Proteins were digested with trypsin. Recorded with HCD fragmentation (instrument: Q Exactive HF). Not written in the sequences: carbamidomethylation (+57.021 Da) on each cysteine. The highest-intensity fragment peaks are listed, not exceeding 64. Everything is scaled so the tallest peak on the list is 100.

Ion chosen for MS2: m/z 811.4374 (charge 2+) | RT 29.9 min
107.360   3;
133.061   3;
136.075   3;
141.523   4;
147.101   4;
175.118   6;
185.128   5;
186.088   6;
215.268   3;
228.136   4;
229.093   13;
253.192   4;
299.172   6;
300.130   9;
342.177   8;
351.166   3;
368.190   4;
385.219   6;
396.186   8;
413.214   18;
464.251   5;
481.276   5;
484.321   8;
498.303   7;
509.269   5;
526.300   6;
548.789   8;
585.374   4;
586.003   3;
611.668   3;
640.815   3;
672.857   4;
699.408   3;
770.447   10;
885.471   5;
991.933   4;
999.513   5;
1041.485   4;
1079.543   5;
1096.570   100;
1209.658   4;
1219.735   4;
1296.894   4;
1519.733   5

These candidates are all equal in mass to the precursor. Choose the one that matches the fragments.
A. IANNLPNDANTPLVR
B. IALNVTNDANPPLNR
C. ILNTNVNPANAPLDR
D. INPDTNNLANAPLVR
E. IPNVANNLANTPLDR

Select A (IANNLPNDANTPLVR). Ion types: b and y; matched: 14 for A, 2 for B, 1 for C, 3 for D and 1 for E.

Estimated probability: 99%
Annotated peaks:
- y10, 1096.570
- b4, 413.214
- int(NN), 229.093
- y7, 770.447
- int(ANN), 300.130
- int(NNL), 342.177
- y10^2, 548.789
- y4, 484.321
- b4-NH3, 396.186
- a5, 498.303
- b5, 526.300
- a4, 385.219
- y1, 175.118
- b3, 299.172
- int(AN), 186.088
- b5-NH3, 509.269
- y10-NH3, 1079.543
- b2, 185.128
- y8, 885.471
- y9, 999.513
- y11, 1209.658
- y5, 585.374
- int(NL), 228.136
- y6, 699.408